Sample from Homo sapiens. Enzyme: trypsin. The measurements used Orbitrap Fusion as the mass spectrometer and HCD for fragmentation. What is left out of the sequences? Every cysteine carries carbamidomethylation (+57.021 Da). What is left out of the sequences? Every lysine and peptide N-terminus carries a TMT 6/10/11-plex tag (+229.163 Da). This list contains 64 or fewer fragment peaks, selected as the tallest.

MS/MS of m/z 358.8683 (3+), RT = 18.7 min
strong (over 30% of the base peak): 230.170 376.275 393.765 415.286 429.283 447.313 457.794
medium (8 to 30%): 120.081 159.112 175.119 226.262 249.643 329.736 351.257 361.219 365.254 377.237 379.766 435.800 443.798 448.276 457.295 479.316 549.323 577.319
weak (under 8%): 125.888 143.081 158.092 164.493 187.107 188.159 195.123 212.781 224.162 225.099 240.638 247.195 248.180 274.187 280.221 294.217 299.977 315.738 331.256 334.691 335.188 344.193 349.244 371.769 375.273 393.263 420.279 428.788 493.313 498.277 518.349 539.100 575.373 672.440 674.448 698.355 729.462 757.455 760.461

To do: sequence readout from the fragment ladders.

The uncharged mass of the precursor at m/z 358.8683 (3+) is 1073.583 Da.

y series from the C-terminal end, starting value H2O + H+ (19.018):
y1 175.119: +156.101 = R
y2 274.187: +99.068 = V
y3 361.219: +87.032 = S
y4 498.277: +137.058 = H
y6 698.355: +200.078 = a gap, perhaps A + E
Remaining mass between the last y ion and MH+: 376.24 = F with the terminal +229.16

The b ladder begins at 1.007 (a proton) and is read from the N-terminus:
b1 377.237: +376.230 = F with the terminal +229.16
b2 448.276: +71.039 = A
b3 577.319: +129.043 = E

The peptide in the match is FAEHSVR, at 1073.582 Da by calculation.

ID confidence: almost certain, 99%
Matched peaks: 120.081 = Imm-F | 158.092 = y1-NH3 | 175.119 = y1 | 230.170 = tag ion | 240.638 = y4-H2O++ | 249.643 = y4++ | 274.187 = y2 | 344.193 = y3-NH3 | 349.244 = a1 | 361.219 = y3 | 377.237 = b1 | 420.279 = a2 | 448.276 = b2 | 498.277 = y4 | 549.323 = a3 | 577.319 = b3 | 698.355 = y6